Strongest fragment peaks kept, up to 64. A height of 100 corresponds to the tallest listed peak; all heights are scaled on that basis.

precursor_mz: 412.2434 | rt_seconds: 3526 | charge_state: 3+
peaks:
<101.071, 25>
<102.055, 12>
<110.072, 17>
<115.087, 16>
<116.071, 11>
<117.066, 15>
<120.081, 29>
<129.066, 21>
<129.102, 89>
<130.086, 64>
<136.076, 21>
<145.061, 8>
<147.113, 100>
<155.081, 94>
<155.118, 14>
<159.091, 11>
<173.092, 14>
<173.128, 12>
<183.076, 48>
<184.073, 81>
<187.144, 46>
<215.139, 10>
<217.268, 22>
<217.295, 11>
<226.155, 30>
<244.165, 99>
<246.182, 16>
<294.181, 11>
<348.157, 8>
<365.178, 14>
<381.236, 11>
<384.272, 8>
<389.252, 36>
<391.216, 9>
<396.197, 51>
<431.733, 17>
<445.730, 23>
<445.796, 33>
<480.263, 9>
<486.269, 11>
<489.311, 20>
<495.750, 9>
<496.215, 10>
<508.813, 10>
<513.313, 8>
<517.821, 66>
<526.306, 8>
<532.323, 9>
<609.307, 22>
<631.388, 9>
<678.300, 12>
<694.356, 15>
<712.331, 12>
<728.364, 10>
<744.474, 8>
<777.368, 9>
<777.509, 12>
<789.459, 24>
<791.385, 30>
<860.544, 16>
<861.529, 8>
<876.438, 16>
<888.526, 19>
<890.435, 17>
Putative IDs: {"EAGSIVRLYVK": "secure, 99%"}
Modified residues: none
Chemical formula: C56H95N15O16
Error: +0.2 ppm
Share of listed intensity explained: 35%
Bond coverage: 6 of 10
Protein: Disks large homolog 1 (Dlg1, Q811D0)
Neutral mass: 1233.708 Da
Residues the ladder does not order: E1-A2, V6-Y9
Peak identities:
a1: 102.055
y1-H2O: 129.102
y1-NH3: 130.086
Y immonium: 136.076
y1: 147.113
a2: 173.092
b2-H2O: 183.076
y2: 246.182
y6^2+: 389.252
y7^2+: 445.796
b9-H2O^2+: 486.269
y8^2+: 489.311
y9-H2O^2+: 508.813
y9^2+: 517.821
VRLY internal: 532.323

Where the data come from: Sample source (organism): Mus musculus. Brain regions lysed in SDS; MED FASP digestion with LysC then trypsin without cysteine alkylation; LC-MS/MS on Q Exactive HF; MaxQuant analysis with total protein approach quantification. The sample: strain: C57BL/10J; extract: SDS lysate, MED FASP LysC and trypsin digest. Proteolysis: trypsin. Mass spectrometer: Q Exactive HF. Fragmentation method: HCD.